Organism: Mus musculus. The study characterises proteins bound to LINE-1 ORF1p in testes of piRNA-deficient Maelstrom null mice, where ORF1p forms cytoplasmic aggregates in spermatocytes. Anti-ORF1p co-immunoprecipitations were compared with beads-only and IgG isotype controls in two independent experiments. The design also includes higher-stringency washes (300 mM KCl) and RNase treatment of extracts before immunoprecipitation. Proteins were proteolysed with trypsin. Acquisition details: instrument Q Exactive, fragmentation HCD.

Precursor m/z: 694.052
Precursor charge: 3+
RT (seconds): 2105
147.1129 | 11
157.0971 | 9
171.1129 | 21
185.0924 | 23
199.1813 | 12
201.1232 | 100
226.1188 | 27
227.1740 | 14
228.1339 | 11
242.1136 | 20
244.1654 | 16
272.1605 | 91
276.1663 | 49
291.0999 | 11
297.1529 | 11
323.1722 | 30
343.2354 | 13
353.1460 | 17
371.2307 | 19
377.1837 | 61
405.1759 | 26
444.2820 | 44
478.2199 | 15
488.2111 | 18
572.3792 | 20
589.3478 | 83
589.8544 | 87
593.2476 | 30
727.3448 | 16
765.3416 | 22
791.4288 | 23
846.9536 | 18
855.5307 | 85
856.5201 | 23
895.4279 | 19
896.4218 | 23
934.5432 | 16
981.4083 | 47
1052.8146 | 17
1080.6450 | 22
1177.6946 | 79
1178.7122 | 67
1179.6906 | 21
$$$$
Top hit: SIAVQPSGYPPQPSVKPSIK, probability 99%
Calculated monoisotopic mass: 2079.1364 Da; Intensity explained: 63%; From protein: Acrosomal protein KIAA1210 (Kiaa1210, E9Q0C6); Order not shown by the fragments: S1-I2, P6-Y9, P11-Q12, P13-V15, P17-I19
Peak identities: y(1) 147.1129, y(4) 444.2820, y(5) 572.3792, y(8) 855.5307, y(10) 1080.6450, y(11) 1177.6946, y(11)^2+ 589.3478, y(15)^2+ 791.4288, b(2) 201.1232, b(3) 272.1605, b(4) 371.2307, y(16)-NH3^2+ 846.9536, a(3) 244.1654, a(4) 343.2354, int. PS-CO 157.0971, int. AV 171.1129, int. PS 185.0924, int. QP 226.1188, int. VQ 228.1339, int. PSG 242.1136, int. PPQ 323.1722, int. PSGY 405.1759, y(11)^2+ iso1 589.8544